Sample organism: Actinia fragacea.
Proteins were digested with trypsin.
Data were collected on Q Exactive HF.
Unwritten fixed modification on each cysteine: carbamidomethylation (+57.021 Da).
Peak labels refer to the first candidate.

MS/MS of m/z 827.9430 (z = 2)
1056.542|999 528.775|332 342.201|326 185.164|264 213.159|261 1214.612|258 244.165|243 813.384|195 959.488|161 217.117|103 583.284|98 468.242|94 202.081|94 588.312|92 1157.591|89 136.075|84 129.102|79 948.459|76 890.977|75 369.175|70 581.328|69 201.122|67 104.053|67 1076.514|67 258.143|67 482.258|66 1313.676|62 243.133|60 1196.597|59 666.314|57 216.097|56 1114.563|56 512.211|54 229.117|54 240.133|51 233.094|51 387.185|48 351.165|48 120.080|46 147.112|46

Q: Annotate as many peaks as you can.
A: 147.112 = y1 +K, 244.165 = y2 +P, 959.488 = y9, 1056.542 = y10 +P, 528.775 = y10^2+, 1157.591 = y11 +T, 1214.612 = y12 +G, 1313.676 = y13 +V, 213.159 = b2 +VI, 342.201 = b3 +E, 129.102 = y1-H2O, 1196.597 = y12-H2O, 581.328 = b6-H2O, 185.164 = a2, 201.122 = EV-CO internal, 229.117 = EV internal, 240.133 = VGT-H2O internal, 243.133 = IE internal, 258.143 = VGT internal, 387.185 = EVGT internal, 120.080 = imm(F)

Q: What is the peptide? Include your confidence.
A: VIEVGTPPTGNQAFPK (0.99)

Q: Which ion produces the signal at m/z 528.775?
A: The ion y10^2+ accounts for m/z 528.775: the last 10 residues (PPTGNQAFPK), charge 2+.

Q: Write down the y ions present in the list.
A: y1, y2, y9, y10, y11, y12 and y13.

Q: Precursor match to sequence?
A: Calculated m/z 827.9436 implies an error of -0.7 ppm.